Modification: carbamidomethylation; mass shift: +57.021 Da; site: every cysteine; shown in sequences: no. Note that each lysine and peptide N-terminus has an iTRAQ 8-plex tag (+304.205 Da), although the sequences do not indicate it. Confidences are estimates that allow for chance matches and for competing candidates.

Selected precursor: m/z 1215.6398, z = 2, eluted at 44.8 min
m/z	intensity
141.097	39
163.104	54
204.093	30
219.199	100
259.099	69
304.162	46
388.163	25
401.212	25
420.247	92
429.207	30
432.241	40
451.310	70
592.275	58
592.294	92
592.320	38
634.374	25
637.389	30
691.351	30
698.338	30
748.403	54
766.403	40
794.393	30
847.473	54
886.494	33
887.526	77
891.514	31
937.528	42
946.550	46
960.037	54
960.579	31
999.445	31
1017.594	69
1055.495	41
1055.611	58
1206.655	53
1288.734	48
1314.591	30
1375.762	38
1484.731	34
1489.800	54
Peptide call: DGDTTFNSATVAVVGANFLAR, secure, 99%
Calculated mass: 2429.2494 Da; Share of listed intensity explained: 36%; Cleavages seen: 11 of 20; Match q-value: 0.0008; Protein's organism: Arachis hypogaea; Neutral mass: 2429.265 Da
Interpreted peaks: b3 (592.294); b1 (420.247); y10 (1017.594); y7 (748.403); y8 (847.473); y15 (1489.800); y13 (1288.734); y9 (946.550); b7 (1055.495); y14 (1375.762); b12 (1484.731); b5 (794.393); b10 (1314.591)

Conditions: Organism of origin: Arachis hypogaea. Experimental condition: run type: fraction series; material: shell; extract: high-pH reversed-phase peptide fraction; itraq channels: mixed treatment conditions. Proteolytic enzyme: trypsin. What were the spectra measured on? TripleTOF 5600.